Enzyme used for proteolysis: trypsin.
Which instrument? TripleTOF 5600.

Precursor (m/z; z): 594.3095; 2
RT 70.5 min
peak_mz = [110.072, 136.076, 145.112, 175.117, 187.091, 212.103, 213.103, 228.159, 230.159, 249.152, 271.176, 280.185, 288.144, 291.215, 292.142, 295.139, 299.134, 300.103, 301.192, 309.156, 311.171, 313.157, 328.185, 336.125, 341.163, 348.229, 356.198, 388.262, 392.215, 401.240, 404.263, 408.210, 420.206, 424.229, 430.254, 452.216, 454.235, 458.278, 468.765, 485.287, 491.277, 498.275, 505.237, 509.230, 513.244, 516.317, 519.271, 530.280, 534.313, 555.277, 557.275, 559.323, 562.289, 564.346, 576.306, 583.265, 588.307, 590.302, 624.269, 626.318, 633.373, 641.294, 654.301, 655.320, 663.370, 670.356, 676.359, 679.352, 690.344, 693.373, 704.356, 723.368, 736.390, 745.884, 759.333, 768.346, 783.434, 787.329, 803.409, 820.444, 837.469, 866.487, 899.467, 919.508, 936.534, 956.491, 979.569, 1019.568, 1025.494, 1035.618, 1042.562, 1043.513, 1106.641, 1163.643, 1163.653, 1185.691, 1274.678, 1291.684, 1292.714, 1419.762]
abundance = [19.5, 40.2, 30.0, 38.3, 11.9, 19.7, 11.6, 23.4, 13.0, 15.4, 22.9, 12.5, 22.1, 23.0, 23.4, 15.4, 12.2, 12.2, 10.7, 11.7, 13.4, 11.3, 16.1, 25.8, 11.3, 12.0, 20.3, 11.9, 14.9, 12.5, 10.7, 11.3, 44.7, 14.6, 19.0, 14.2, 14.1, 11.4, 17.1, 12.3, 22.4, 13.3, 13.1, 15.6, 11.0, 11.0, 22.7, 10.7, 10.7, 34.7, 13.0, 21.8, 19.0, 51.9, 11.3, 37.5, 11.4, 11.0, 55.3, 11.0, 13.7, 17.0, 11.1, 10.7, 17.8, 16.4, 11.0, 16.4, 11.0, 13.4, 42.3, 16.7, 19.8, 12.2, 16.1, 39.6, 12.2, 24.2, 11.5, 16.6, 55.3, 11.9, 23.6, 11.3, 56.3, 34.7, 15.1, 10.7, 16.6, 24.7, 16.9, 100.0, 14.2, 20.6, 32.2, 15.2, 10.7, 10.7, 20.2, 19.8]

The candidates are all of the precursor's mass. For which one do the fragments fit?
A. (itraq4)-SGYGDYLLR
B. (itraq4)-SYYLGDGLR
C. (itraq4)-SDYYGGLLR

Best fit: A

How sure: confident, 99%
Ion assignments:
175.117  y1+
564.346  y4+
736.390  y6+
899.467  y7+
956.491  y8+
452.216  b3+
624.269  b5+
787.329  b6+
271.176  y2-NH3+
424.229  a3+
759.333  a6+
136.076  immonium Y
Probably mixed in: (itraq4)-M(ox)QYANPNTEGAVVNFK(itraq4)ER (4+), giving b3+ 583.265, b4+ 654.301, y5+ 837.469, y6+ 936.534, y8+ 1106.641, y9+ 1163.653